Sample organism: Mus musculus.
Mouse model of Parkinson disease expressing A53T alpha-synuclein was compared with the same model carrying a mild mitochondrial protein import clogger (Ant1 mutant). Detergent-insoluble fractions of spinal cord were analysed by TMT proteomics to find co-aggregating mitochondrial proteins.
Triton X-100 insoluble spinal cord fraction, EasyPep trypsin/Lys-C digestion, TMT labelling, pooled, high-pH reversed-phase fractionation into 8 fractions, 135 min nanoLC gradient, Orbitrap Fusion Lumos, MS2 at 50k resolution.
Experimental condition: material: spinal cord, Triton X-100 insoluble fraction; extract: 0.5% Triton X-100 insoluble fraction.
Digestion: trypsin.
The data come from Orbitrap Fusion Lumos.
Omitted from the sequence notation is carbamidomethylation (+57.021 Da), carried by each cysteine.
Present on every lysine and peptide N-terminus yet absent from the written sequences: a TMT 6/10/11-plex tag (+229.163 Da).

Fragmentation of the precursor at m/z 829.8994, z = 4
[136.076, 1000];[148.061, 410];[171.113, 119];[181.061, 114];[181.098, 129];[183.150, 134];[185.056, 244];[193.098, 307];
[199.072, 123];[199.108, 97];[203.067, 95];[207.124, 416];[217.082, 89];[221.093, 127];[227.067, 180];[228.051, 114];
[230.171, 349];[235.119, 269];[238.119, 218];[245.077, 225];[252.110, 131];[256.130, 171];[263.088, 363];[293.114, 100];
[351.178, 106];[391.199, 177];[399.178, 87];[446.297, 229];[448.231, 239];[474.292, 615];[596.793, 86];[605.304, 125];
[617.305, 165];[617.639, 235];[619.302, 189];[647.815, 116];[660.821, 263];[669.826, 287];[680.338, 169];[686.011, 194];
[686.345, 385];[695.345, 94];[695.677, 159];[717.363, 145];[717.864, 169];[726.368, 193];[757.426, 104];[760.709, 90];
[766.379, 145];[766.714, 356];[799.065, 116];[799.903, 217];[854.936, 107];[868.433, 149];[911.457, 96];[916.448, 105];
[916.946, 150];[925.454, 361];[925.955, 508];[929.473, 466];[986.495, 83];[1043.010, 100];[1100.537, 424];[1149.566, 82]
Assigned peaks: 136.08 (immonium Y); 148.06 (y1); 171.11 (internal PT-28); 181.10 (internal PT-18); 193.10 (internal GY-28); 199.11 (internal PT); 207.12 (internal PH-28); 221.09 (internal GY); 230.17 (whole tag); 235.12 (internal PH); 238.12 (internal PTG-18); 245.08 (y2-18); 252.11 (internal NH); 256.13 (internal PTG); 263.09 (y2); 293.11 (internal YE); 351.18 (internal HVN); 399.18 (internal FHN); 446.30 (a2); 448.23 (internal NPHV); 474.29 (b2); 617.31 (b14^3); 617.64 (b14^3 iso1); 619.30 (b9^2); 660.82 (b10-18^2); 669.83 (b10^2); 695.35 (b16^3); 695.68 (b16^3 iso1); 717.36 (b11-18^2); 717.86 (b11-18^2 iso1); 726.37 (b11^2); 757.43 (b4); 766.38 (b18^3); 766.71 (b18^3 iso1); 799.90 (b12^2); 868.43 (b13^2); 911.46 (b6-18); 916.45 (b14-18^2); 916.95 (b14-17^2); 925.45 (b14^2); 925.96 (b14^2 iso1); 929.47 (b6); 986.50 (b7); 1100.54 (b8)
Sequences that fit:
1. PFPWGDGNHTLFHNPHVNPLPTGYEDE (prob. 99%)
Formula: C150[13C]4H211N38[15N]O44; Error: +3.3 ppm; Share of listed intensity explained: 79%; Bonds covered: 15 of 26; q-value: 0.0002; From protein: Cytochrome c oxidase subunit 6A1, mitochondrial (Cox6a1, P43024); Organism: Mus musculus; Precursor neutral mass: 3315.568 Da